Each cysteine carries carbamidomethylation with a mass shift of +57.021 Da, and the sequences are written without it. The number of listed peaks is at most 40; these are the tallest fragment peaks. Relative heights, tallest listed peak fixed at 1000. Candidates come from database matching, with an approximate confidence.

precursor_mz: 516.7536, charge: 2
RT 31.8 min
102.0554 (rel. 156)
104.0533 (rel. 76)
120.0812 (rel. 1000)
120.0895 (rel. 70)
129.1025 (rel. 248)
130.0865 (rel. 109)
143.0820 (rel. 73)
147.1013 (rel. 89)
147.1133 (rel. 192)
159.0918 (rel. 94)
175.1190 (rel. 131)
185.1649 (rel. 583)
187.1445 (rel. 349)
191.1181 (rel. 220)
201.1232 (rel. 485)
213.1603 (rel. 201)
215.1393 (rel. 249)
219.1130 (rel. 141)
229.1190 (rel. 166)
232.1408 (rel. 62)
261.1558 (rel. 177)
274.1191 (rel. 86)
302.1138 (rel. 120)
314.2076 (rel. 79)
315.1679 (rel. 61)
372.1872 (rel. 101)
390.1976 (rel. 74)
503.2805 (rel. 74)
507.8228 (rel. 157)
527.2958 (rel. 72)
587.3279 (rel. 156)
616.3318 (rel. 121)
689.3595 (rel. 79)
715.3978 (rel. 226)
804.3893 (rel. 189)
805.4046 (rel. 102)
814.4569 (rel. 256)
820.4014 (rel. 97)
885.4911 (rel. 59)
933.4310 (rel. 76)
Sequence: VEDWLENK (confidence 0.99)
Modifications: none
Monoisotopic mass: 1031.4924 Da
Backbone bonds with an ion: 7 of 7
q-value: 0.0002
Order taken from the database: none
Ions assigned: 102.0554 [imm. E]; 129.1025 [y1-H2O]; 130.0865 [y1-NH3]; 147.1133 [y1]; 159.0918 [imm. W]; 201.1232 [a2]; 229.1190 [b2]; 261.1558 [y2]; 372.1872 [y3-H2O]; 390.1976 [y3]; 503.2805 [y4]; 689.3595 [y5]; 804.3893 [y6]; 933.4310 [y7]

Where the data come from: For digestion, trypsin was used. The mass spectrometer used was Q Exactive HF, with HCD as the fragmentation method.